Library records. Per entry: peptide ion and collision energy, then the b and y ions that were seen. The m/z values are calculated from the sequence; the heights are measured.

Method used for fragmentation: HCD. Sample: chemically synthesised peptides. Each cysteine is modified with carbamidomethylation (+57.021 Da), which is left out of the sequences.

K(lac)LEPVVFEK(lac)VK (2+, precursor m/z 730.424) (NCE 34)
147.113  18 (y(1)), 314.207  58 (b(2)), 443.250  63 (b(3)),
443.258  63 (b(7)²⁺), 446.297  14 (y(3)), 509.303  8 (y(8)²⁺),
575.340  18 (y(4)), 722.408  26 (y(5)), 821.477  21 (y(6)),
1017.598  100 (y(8)), 1146.641  41 (y(9)), 1259.725  5 (y(10))

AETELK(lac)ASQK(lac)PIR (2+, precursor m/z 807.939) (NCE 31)
175.119  60 (y(1)), 201.087  34 (b(2)), 288.203  6 (y(2)),
302.135  16 (b(3)), 385.256  100 (y(3)), 431.177  15 (b(4)),
515.756  2 (b(9)²⁺), 536.311  5 (y(8)²⁺), 544.261  4 (b(5)),
585.372  33 (y(4)), 592.854  3 (y(9)²⁺), 713.430  15 (y(5)),
744.377  13 (b(6)), 772.420  12 (y(12)²⁺), 800.462  56 (y(6)),
815.415  1 (b(7)), 871.500  95 (y(7)), 902.447  3 (b(8)),
1030.505  12 (b(9)), 1071.616  48 (y(8)), 1184.700  34 (y(9)),
1230.621  2 (b(10)), 1313.742  8 (y(10)), 1414.790  3 (y(11))

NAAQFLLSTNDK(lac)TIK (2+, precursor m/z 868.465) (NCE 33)
147.113  17 (y(1)), 186.087  70 (b(2)), 257.124  45 (b(3)),
260.197  5 (y(2)), 361.245  14 (y(3)), 385.183  21 (b(4)),
446.243  3 (y(7)²⁺), 532.251  22 (b(5)), 561.361  27 (y(4)),
645.336  9 (b(6)), 676.377  11 (y(11)²⁺), 676.388  11 (y(5)),
790.430  21 (y(6)), 845.452  2 (b(8)), 891.478  29 (y(7)),
946.499  2 (b(9)), 978.510  100 (y(8)), 1091.594  81 (y(9)),
1204.678  48 (y(10)), 1351.747  38 (y(11)), 1479.805  7 (y(12)),
1550.842  3 (y(13))

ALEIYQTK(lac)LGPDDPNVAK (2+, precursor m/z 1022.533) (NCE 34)
147.113  9 (y(1)), 185.128  43 (b(2)), 218.150  9 (y(2)),
314.171  60 (b(3)), 427.255  16 (b(4)), 528.314  100 (y(5)),
590.318  5 (b(5)), 643.341  15 (y(6)), 855.421  25 (y(8)),
912.442  63 (y(9)), 1025.526  28 (y(10)), 1225.642  14 (y(11)),
1326.690  17 (y(12)), 1617.812  7 (y(14))

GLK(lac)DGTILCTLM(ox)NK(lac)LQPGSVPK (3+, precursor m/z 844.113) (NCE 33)
147.113  20 (y(1)), 171.113  12 (b(2)), 244.166  93 (y(2)),
292.674  4 (y(6)²⁺), 343.234  10 (y(3)), 371.229  24 (b(3)),
379.208  5 (b(7)²⁺), 430.266  5 (y(4)), 486.256  5 (b(4)),
584.340  100 (y(6)), 712.399  13 (y(7)), 757.409  12 (b(7)),
825.483  25 (y(8)), 870.493  9 (b(8)), 1025.599  7 (y(9)),
1139.642  13 (y(10)), 1286.677  9 (y(11))

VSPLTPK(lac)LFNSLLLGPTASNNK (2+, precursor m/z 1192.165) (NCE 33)
147.113  4 (y(1)), 187.108  3 (b(2)), 261.156  7 (y(2)),
284.160  5 (b(3)), 375.199  8 (y(3)), 397.245  8 (b(4)),
462.231  25 (y(4)), 498.292  8 (b(5)), 533.268  12 (y(5)),
634.315  4 (y(6)), 731.368  37 (y(7)), 788.390  100 (y(8)),
901.474  37 (y(9)), 943.523  12 (y(17)²⁺), 1014.558  31 (y(10)),
1055.614  2 (b(9)), 1099.115  2 (y(20)²⁺), 1127.642  8 (y(11)),
1214.674  13 (y(12)), 1328.717  18 (y(13)), 1475.785  18 (y(14)),
1588.869  15 (y(15)), 1788.985  2 (y(16)), 1886.038  23 (y(17))

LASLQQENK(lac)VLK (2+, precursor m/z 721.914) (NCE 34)
147.113  81 (y(1)), 185.128  72 (b(2)), 260.197  55 (y(2)),
272.160  73 (b(3)), 359.265  29 (y(3)), 513.303  8 (b(5)),
559.381  16 (y(4)), 673.424  37 (y(5)), 802.467  62 (y(6)),
930.525  100 (y(7)), 1058.584  66 (y(8)), 1171.668  11 (y(9)),
1258.700  57 (y(10)), 1329.737  16 (y(11))

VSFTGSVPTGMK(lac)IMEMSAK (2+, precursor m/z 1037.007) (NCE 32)
147.113  6 (y(1)), 187.108  1 (b(2)), 305.182  4 (y(3)),
334.176  3 (b(3)), 436.222  7 (y(4)), 492.245  5 (b(5)),
565.265  3 (y(5)), 579.277  6 (b(6)), 678.346  8 (b(7)),
696.305  11 (y(6)), 698.338  18 (y(12)²⁺), 809.390  5 (y(7)),
1009.506  4 (y(8)), 1140.546  2 (y(9)), 1197.568  6 (y(10)),
1264.624  1 (b(12)), 1298.615  8 (y(11)), 1395.668  100 (y(12)),
1494.736  6 (y(13)), 1581.769  7 (y(14)), 1638.790  3 (y(15)),
1739.838  3 (y(16))

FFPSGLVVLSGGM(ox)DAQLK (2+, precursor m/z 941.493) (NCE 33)
147.113  41 (y(1)), 260.197  16 (y(2)), 295.144  12 (b(2)),
388.255  14 (y(3)), 459.293  32 (y(4)), 574.320  10 (y(5)),
649.334  16 (b(6)), 778.376  25 (y(7)), 835.398  36 (y(8)),
922.430  67 (y(9)), 1035.514  100 (y(10)), 1134.582  66 (y(11)),
1233.651  29 (y(12))

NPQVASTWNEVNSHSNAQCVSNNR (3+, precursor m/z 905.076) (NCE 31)
175.119  34 (y(1)), 212.103  15 (b(2)), 289.162  12 (y(2)),
340.162  100 (b(3)), 375.172  2 (y(6)²⁺), 403.205  7 (y(3)),
439.230  43 (b(4)), 490.237  45 (y(4)), 510.267  18 (b(5)),
575.257  2 (y(10)²⁺), 589.305  13 (y(5)), 597.299  5 (b(6)),
643.786  12 (y(11)²⁺), 687.302  7 (y(12)²⁺), 698.347  1 (b(7)),
744.324  9 (y(13)²⁺), 749.336  28 (y(6)), 793.858  8 (y(14)²⁺),
826.377  1 (b(15)²⁺), 858.379  15 (y(15)²⁺), 877.394  18 (y(7)),
884.426  9 (b(8)), 915.401  40 (y(16)²⁺), 948.432  14 (y(8)),
982.946  2 (b(18)²⁺), 998.469  1 (b(9)), 1008.440  32 (y(17)²⁺),
1058.964  19 (y(18)²⁺), 1062.474  19 (y(9)), 1102.480  46 (y(19)²⁺),
1127.512  2 (b(10)), 1137.999  82 (y(20)²⁺), 1149.507  37 (y(10)),
1156.011  1 (b(21)²⁺), 1187.533  38 (y(21)²⁺), 1251.562  12 (y(22)²⁺),
1286.565  18 (y(11)), 1373.598  13 (y(12)), 1487.640  26 (y(13)),
1586.709  3 (y(14)), 1715.751  1 (y(15))